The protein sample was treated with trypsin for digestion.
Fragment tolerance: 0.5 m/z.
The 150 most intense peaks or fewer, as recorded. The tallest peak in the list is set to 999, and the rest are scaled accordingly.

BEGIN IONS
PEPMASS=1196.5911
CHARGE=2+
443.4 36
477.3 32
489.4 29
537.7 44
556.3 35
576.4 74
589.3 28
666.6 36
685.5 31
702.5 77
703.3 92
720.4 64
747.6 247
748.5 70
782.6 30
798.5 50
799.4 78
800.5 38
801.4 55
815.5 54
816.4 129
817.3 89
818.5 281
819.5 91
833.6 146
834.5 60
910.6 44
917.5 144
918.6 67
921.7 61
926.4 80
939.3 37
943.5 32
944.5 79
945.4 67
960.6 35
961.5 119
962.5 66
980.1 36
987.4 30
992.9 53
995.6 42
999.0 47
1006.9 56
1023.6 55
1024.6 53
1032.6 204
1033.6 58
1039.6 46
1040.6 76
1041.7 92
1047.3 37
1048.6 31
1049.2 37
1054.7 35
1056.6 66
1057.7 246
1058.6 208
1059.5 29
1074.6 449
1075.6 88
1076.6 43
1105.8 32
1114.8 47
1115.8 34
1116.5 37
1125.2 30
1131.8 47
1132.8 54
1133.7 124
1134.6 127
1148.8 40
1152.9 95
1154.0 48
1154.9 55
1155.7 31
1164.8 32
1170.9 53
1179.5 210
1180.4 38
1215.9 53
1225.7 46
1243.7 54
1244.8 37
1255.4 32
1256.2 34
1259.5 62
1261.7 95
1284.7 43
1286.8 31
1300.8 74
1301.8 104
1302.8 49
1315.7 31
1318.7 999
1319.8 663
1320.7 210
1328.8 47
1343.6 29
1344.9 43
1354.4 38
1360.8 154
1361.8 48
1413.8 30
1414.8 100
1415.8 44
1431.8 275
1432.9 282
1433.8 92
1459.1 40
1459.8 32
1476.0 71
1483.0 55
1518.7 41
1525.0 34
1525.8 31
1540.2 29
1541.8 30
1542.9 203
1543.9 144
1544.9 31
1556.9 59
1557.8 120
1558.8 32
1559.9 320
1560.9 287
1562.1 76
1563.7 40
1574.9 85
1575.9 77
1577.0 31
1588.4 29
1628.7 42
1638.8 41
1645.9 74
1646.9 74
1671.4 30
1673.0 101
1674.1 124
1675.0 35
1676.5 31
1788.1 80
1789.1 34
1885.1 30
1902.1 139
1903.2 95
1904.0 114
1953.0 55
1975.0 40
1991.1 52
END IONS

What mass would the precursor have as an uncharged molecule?
The neutral mass is 2391.168 Da, from (m/z − 1.00728) × 2.

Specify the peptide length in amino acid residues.
Number of residues: 23.

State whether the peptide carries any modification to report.
Negative.

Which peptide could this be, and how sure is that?
NYNVNDIQIGQTDVAGNSSGVVK
Probability: 99%

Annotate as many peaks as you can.
* 1318.7 = y14
* 1319.8 = y14 iso1
* 1074.6 = b9
* 1559.9 = y16
* 1560.9 = y16 iso1
* 1432.9 = y15 iso1
* 818.5 = y9
* 1431.8 = y15
* 747.6 = y8
* 1057.7 = b9-NH3
* 1058.6 = b9-NH3 iso1
* 1032.6 = y11
* 1542.9 = y16-NH3
* 1360.8 = b12
* 833.6 = b7
* 917.5 = y10
* 1543.9 = y16-NH3 iso1
* 1902.1 = y19
* 816.4 = b7-NH3
* 1133.7 = y12
* 1674.1 = y17 iso1
* 1557.8 = b14-NH3
* 961.5 = b8
* 1301.8 = y14-NH3
* 1673.0 = y17
* 1414.8 = y15-NH3
* 1261.7 = y13
* 1903.2 = y19 iso1
* 703.3 = b6-NH3
* 819.5 = y9 iso1
* 1075.6 = b9 iso1
* 1574.9 = b14
* 1788.1 = y18
* 944.5 = b8-NH3
* 702.5 = b6-H2O
* 1575.9 = b14 iso1
* 576.4 = y6
* 1645.9 = b15
* 1646.9 = b15 iso1
* 748.5 = y8 iso1
* 918.6 = y10 iso1
* 962.5 = b8 iso1
* 1056.6 = b9-H2O
* 720.4 = b6
* 834.5 = b7 iso1
* 1556.9 = b14-H2O
* 1033.6 = y11 iso1
* 815.5 = b7-H2O
* 1243.7 = y13-H2O
* 1991.1 = b19
* 1302.8 = y14-NH3 iso1
* 1361.8 = b12 iso1
* 1131.8 = b10
* 1415.8 = y15-NH3 iso1
* 1628.7 = b15-NH3
* 1244.8 = y13-H2O iso1
* 1789.1 = y18 iso1
* 943.5 = b8-H2O
* 1558.8 = b14-NH3 iso1
* 1413.8 = y15-H2O
* 1541.8 = y16-H2O
* 489.4 = y5
* 1343.6 = b12-NH3

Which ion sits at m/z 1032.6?
The signal at m/z 1032.6 corresponds to y11, namely the last 11 residues (DVAGNSSGVVK), charge 1+.